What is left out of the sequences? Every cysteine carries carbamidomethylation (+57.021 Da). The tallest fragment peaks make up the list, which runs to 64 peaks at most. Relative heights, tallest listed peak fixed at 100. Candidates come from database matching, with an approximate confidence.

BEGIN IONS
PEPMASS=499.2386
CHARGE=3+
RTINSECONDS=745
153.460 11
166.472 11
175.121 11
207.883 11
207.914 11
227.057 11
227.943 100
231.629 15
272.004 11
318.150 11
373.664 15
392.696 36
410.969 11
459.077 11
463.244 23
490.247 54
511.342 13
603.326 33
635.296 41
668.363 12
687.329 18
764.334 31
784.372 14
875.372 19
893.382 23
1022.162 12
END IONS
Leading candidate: RM(ox)SVIEEGDCKR - 99%
Chemical formula: C58H102N20O22S2 | Calculated mass: 1494.6919 Da | Precursor error: +1.4 ppm | Matched intensity: 46% | Order not shown by the fragments: R1-V4, G8-D9, C10-K11
Peak identities: y1 (175.12); y3 (463.24); y5 (635.30); y5^2 (318.15); y6 (764.33); y7 (893.38); b4 (490.25); b5 (603.33); y6-H2O^2 (373.66); y7-H2O (875.37)

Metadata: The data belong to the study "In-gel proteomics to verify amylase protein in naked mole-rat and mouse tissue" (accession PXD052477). Species in the dataset: Mus musculus and Heterocephalus glaber. Sample details: extract: in-gel tryptic digest. Enzyme used for proteolysis: trypsin. MS2 spectra: HCD, acquired on Orbitrap Exploris 480.